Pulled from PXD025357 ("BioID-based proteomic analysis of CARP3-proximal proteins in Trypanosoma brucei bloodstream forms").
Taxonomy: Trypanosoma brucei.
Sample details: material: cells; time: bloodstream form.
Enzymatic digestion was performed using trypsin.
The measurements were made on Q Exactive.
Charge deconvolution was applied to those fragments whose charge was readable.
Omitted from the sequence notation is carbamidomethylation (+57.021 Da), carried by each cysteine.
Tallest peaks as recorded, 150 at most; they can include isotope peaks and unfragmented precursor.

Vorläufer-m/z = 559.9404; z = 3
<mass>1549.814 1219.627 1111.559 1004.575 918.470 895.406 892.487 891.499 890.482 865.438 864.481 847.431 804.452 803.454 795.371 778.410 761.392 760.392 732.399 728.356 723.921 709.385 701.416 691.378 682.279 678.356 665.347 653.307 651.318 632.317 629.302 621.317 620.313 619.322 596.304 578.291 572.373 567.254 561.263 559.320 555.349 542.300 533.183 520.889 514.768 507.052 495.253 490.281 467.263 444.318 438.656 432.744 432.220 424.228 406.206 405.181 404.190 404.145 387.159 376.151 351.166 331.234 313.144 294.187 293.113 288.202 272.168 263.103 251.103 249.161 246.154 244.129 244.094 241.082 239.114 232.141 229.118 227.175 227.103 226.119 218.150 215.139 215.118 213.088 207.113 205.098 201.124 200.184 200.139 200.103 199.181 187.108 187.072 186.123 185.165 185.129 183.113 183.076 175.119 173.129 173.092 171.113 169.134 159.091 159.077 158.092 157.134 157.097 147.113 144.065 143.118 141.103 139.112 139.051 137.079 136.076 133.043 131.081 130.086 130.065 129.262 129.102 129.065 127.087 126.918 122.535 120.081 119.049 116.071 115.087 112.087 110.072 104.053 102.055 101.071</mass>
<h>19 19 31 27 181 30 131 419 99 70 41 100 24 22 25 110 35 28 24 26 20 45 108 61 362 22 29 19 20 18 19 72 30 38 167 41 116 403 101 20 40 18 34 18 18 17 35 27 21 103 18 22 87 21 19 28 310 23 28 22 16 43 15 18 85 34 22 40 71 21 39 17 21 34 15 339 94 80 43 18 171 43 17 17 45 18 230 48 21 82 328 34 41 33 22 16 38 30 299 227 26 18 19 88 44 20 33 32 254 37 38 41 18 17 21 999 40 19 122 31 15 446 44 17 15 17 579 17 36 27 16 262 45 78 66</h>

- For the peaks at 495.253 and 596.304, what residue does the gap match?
  Observed difference: 101.051. Matching residue: threonine (T). Residue mass: 101.048.

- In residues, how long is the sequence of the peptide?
  The peptide has 15 residues.

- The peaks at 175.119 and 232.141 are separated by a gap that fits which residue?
  That is a gap of 57.022, so it matches glycine (G) (residue mass 57.021).

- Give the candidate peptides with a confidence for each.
  [Acetyl]-TTLHTISSLDYGDGR 99%

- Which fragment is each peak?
  175.119 y1, 232.141 y2, 404.190 y4, 567.254 y5, 682.279 y6, 795.371 y7, 144.065 b1, 495.253 b4, 596.304 b5, 709.385 b6, 1111.559 b10, 158.092 y1-NH3, 215.118 y2-NH3, 387.159 y4-NH3, 227.103 b2-H2O, 578.291 b5-H2O, 691.378 b6-H2O, 778.410 b7-H2O, 865.438 b8-H2O, 116.071 a1, 467.263 a4, 110.072 imm. H, 112.087 imm. R-NH3, 136.076 imm. Y, 137.079 imm. Y isotope

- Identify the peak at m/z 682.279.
  m/z 682.279: y6, the last 6 residues (DYGDGR), charge 1+.

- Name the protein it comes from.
  STOP axonemal protein (Tb08.11J15.480, Q57YM5), residues 2 to 16.

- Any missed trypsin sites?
  None.

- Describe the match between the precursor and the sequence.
  Theory gives m/z 559.9408; the error is then -0.7 ppm.